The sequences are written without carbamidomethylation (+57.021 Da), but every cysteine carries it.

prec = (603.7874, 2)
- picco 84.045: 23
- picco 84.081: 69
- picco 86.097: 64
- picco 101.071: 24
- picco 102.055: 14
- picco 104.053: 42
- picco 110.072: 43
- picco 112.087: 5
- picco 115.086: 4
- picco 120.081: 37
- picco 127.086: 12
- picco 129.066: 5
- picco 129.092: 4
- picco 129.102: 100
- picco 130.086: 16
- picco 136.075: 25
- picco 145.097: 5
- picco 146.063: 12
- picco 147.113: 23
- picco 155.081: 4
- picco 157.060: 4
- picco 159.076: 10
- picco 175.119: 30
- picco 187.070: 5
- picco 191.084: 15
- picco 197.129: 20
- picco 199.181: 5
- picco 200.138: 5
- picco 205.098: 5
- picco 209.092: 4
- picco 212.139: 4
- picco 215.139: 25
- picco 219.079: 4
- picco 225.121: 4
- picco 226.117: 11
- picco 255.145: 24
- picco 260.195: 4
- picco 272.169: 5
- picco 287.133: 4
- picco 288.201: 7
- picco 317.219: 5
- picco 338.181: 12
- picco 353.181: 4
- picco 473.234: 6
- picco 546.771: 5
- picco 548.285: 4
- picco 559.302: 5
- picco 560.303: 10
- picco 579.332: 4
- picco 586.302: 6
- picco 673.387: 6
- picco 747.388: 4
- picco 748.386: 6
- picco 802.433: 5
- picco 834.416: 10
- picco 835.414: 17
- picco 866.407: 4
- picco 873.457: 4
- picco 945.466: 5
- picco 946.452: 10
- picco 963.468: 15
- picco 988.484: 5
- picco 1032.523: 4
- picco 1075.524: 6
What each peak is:
129.102  y1-H2O
84.081  immonium K-NH3
86.097  immonium L/I
104.053  immonium M
84.045  immonium E-H2O
147.113  y1
130.086  y1-NH3
191.084  a2
102.055  immonium E
560.303  y5
673.387  y6
1075.524  y10
802.433  y7
317.219  y3
988.484  y9
260.195  y2
873.457  y8
219.079  b2
Potential peptides:
#1 MSDAEINEGLK - 0.99
Mods: none
Molecular formula: C49H83N13O20S
Share of listed intensity explained: 47%
Bonds covered: 9 of 10
Protein: non-specific serine/threonine protein kinase (DPMN_004239, A0A9D4MPZ4)
Observed mass: 1205.560 Da
Order not fixed by the main ion series: N7-E8

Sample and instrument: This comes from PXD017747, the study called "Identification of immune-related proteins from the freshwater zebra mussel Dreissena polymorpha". The sample was taken from Dreissena polymorpha. The enzyme used for digestion was trypsin. Analysis was carried out on Q Exactive HF.